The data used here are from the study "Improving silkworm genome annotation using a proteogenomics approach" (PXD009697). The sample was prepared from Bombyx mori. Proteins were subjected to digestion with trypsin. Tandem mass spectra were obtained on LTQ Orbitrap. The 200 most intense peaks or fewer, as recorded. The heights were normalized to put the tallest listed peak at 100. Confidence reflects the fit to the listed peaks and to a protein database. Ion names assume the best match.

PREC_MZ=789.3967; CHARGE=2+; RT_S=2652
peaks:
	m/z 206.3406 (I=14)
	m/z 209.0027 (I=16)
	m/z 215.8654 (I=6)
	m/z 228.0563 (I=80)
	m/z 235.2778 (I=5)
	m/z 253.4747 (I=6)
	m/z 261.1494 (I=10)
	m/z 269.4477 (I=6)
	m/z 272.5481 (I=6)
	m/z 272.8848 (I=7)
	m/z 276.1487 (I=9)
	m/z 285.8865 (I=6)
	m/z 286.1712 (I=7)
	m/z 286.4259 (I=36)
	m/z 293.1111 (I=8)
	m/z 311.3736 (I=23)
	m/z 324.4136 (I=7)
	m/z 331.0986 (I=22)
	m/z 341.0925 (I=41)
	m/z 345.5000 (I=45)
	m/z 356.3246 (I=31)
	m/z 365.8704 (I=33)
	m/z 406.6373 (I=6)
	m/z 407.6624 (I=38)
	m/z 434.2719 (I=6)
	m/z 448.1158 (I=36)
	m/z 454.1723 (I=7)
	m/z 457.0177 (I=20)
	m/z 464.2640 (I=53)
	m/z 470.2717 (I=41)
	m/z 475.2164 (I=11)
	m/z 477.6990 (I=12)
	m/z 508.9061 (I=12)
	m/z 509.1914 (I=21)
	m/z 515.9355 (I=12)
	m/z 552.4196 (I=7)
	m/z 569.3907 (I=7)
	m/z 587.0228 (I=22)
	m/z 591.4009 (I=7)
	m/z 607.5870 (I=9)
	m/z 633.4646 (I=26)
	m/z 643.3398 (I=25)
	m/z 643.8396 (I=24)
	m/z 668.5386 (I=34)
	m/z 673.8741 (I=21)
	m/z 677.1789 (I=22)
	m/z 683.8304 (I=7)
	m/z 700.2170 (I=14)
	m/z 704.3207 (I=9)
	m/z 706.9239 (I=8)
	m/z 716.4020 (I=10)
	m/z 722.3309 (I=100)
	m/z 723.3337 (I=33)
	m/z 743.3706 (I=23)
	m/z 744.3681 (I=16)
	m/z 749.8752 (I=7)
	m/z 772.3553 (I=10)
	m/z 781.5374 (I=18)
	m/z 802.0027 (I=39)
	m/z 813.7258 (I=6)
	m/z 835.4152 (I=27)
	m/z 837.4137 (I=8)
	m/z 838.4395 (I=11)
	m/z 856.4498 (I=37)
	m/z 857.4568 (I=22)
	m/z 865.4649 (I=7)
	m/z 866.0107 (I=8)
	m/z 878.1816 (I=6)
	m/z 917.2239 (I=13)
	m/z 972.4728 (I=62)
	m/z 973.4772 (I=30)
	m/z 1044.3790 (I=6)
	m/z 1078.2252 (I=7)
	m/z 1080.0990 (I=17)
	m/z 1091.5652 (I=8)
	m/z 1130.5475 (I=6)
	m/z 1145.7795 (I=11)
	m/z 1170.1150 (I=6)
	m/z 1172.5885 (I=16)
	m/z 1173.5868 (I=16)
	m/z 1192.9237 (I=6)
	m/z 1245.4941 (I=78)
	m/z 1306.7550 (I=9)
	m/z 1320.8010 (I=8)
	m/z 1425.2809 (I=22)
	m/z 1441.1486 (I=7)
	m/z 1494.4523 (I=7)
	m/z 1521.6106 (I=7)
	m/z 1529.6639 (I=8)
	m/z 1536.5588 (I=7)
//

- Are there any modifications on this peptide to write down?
  Modified: yes (deamidation on Q2 and deamidation on Q12).

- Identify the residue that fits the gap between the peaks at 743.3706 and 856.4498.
  Here the gap is 113.0792, a match for leucine or isoleucine (L/I) with its residue mass of 113.0841.

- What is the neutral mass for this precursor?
  Computed: 1576.779 Da. Method: (m/z − 1.00728) × 2.

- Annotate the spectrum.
  293.1111 -> b2 | 475.2164 -> b4-18 | 643.3398 -> y11^2+ | 643.8396 -> y11^2+ 13C | 704.3207 -> y6-18 | 722.3309 -> y6 | 723.3337 -> y6 13C | 743.3706 -> b6 | 744.3681 -> b6 13C | 835.4152 -> y7 | 838.4395 -> b7-18 | 856.4498 -> b7 | 857.4568 -> b7 13C | 972.4728 -> y8 | 973.4772 -> y8 13C | 1172.5885 -> y10 | 1173.5868 -> b10

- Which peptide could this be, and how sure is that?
  * YQ[Deamidated]ISIHLPGYEQ[Deamidated]K (secure, 99%)

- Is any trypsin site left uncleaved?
  None present.

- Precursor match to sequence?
  The deviation from the calculated m/z of 789.3959 is +1.0 ppm.

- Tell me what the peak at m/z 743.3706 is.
  The ion b6 accounts for m/z 743.3706: the first 6 residues (YQISIH), charge 1+.